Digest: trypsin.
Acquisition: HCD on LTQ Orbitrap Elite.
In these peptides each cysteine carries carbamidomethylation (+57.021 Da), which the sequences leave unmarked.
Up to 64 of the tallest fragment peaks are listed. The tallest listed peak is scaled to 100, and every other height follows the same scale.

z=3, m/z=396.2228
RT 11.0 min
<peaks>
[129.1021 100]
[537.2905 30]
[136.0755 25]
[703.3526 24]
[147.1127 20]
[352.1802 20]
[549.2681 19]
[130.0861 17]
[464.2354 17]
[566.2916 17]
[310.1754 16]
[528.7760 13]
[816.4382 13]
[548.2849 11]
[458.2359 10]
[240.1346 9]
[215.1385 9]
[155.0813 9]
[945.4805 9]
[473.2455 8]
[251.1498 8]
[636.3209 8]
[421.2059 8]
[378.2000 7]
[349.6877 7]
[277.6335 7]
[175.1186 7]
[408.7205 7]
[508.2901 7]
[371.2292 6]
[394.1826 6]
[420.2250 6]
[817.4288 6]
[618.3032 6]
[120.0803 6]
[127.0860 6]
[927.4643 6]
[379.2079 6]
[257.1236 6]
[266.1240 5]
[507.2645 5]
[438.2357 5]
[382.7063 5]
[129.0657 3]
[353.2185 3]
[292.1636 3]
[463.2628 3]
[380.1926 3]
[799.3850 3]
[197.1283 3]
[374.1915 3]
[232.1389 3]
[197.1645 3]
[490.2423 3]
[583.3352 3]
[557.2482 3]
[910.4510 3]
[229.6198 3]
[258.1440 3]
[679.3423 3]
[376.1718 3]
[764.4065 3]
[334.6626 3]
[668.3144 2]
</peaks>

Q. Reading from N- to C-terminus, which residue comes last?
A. K, lysine.

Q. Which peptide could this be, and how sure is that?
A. IKELHQQYK
Est. probability: 0.99

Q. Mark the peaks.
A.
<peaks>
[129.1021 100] y1-H2O+
[537.2905 30] y8++
[136.0755 25] immonium Y
[703.3526 24] y5+
[147.1127 20] y1+
[352.1802 20] y5++
[549.2681 19] y4-NH3+
[130.0861 17] y1-NH3+
[464.2354 17] y7-H2O++
[566.2916 17] y4+
[310.1754 16] y2+
[528.7760 13] y8-NH3++
[816.4382 13] y6+
[548.2849 11] y4-H2O+
[458.2359 10] none
[240.1346 9] int. KE-H2O
[215.1385 9] none
[155.0813 9] none
[945.4805 9] y7+
[473.2455 8] y7++
[251.1498 8] int. LH
[636.3209 8] none
[421.2059 8] y3-NH3+
[378.2000 7] none
[349.6877 7] none
[277.6335 7] none
[175.1186 7] none
[408.7205 7] y6++
[508.2901 7] int. KELH
[371.2292 6] b3+
[394.1826 6] int. HQQ
[420.2250 6] y3-H2O+
[817.4288 6] none
[618.3032 6] none
[120.0803 6] none
[127.0860 6] none
[927.4643 6] y7-H2O+
[379.2079 6] int. LHQ
[257.1236 6] int. QQ
[266.1240 5] int. HQ
[507.2645 5] int. LHQQ
[438.2357 5] y3+
[382.7063 5] none
[129.0657 3] none
[353.2185 3] b3-H2O+
[292.1636 3] y2-H2O+
[463.2628 3] none
[380.1926 3] int. ELH
[799.3850 3] none
[197.1283 3] none
[374.1915 3] none
[232.1389 3] none
[197.1645 3] none
[490.2423 3] none
[583.3352 3] none
[557.2482 3] int. HQQY
[910.4510 3] none
[229.6198 3] none
[258.1440 3] int. KE
[679.3423 3] none
[376.1718 3] none
[764.4065 3] none
[334.6626 3] none
[668.3144 2] none
</peaks>

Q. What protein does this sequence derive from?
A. Lysine-specific histone demethylase 1A (KDM1A, O60341), residues 455 to 463.

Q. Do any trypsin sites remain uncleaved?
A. Count: 1. Location: after K2.